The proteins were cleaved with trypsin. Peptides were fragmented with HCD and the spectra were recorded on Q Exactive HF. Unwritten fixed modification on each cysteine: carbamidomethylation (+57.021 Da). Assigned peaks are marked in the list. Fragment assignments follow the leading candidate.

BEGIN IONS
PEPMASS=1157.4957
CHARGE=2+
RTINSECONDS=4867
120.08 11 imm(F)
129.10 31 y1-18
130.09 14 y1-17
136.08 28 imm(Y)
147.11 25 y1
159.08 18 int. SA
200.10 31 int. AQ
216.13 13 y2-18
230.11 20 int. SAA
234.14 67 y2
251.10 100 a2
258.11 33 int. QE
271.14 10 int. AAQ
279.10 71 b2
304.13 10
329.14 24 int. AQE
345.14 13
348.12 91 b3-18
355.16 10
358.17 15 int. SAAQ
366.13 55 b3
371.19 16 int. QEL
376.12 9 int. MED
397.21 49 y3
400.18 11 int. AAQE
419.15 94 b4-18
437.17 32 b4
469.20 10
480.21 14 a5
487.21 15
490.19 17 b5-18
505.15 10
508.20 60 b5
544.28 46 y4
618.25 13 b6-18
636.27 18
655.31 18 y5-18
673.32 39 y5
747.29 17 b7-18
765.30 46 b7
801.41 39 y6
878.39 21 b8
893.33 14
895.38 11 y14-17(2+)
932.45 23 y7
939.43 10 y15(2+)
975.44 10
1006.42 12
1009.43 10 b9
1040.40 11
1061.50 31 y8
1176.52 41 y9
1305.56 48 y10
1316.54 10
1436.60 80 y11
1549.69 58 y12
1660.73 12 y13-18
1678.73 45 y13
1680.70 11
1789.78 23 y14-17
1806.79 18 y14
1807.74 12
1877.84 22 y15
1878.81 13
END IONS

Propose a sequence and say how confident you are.
DYSAAQELMEDEMKEFYSK 99%